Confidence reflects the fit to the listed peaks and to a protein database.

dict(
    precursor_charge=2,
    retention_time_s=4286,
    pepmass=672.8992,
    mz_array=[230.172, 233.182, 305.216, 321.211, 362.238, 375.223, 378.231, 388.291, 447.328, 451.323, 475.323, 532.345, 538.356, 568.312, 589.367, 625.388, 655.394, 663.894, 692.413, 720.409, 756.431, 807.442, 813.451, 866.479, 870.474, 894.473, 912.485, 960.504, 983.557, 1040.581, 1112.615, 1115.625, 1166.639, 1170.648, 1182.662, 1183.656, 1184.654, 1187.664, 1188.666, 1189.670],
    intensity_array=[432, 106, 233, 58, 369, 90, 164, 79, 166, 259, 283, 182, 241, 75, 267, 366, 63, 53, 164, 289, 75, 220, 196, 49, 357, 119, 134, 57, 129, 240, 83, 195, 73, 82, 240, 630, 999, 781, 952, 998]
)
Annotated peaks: 451.323 y1 +K[+304.2071], 538.356 y2 +S, 625.388 y3 +S, 756.431 y4 +M, 813.451 y5 +G, 870.474 y6 +G, 983.557 y7 +L, 362.238 b1 +[+304.2071]-G, 475.323 b2 +L, 532.345 b3 +G, 589.367 b4 +G, 720.409 b5 +M, 807.442 b6 +S, 894.473 b7 +S, 447.328 a2, 692.413 a5, 866.479 a7, 663.894 prec-H2O^2, 305.216 intact tag
Best candidate: [+304.2071]-GLGGMSSK[+304.2071]
Confidence: very high
Mods: a TMTpro tag on the N-terminus and a TMTpro tag on K8
Molecular formula: C45[13C]14H103N11[15N]4O17S
Monoisotopic mass: 1343.7728 Da
Intensity explained: 38%
Cleavages seen: 7 of 7
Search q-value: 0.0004
Protein: Protein-arginine deiminase type-2 (Padi2, Q08642)
Position in protein: 525-532
Protein's organism: Mus musculus
Precursor neutral mass: 1343.784 Da
Residues whose order the peaks leave open: none

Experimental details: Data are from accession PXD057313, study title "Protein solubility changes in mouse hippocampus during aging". Source species: Mus musculus. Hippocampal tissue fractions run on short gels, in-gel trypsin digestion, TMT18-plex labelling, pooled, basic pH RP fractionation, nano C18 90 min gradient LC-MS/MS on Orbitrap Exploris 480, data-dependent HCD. Recorded for this sample: run type: fraction series; material: hippocampus; fraction: 7. Protease for the digest: trypsin. The instrument in this experiment was Orbitrap Exploris 480; ions were fragmented by HCD.